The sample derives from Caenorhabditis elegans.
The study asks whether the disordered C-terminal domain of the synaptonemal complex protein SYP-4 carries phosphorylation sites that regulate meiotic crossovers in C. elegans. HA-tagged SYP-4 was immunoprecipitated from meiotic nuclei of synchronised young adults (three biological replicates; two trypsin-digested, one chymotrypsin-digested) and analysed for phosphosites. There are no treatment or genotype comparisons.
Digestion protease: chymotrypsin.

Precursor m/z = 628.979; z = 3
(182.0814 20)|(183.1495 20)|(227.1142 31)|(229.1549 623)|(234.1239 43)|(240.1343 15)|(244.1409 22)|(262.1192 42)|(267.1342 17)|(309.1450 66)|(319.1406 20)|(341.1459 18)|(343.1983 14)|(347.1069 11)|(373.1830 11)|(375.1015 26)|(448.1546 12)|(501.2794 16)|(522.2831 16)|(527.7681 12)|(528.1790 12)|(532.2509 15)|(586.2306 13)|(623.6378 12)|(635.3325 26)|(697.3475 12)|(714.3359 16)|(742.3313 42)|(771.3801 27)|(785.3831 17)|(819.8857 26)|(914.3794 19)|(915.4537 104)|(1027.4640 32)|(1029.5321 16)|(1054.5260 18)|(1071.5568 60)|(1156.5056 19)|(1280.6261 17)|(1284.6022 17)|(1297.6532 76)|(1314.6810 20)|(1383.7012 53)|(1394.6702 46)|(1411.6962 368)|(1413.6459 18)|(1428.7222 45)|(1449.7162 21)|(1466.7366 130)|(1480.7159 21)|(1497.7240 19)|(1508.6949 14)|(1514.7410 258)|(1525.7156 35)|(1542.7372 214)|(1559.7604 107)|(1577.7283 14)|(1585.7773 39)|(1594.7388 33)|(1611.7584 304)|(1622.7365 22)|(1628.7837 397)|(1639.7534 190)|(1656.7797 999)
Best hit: SREKELGDRPENMNPL
Est. probability: 99%
Molecular formula: C77H129N25O28S | Monoisotopic mass: 1883.9160 Da | Explained intensity: 72% | Cleavages seen: 9 of 15 | Taxon: Caenorhabditis elegans | Neutral mass: 1883.915 Da | Order taken from the database: S1-R2, E5-D8, P10-E11, P15-L16
Fragment matches:
1656.7797 b14
229.1549 y2
1628.7837 a14
1411.6962 b12
1514.7410 a13
1542.7372 b13
1639.7534 b14-17
915.4537 b8
1297.6532 b11
1071.5568 b9
1383.7012 a12
1394.6702 b12-17
1525.7156 b13-17
227.1142 b2-17
819.8857 b14-18(2+)
244.1409 b2
341.1459 internal PEN
1054.5260 b9-17
1280.6261 b11-17
501.2794 b4
343.1983 y3
586.2306 internal PENMN
527.7681 b9-17(2+)
697.3475 b12-18(2+)
373.1830 b3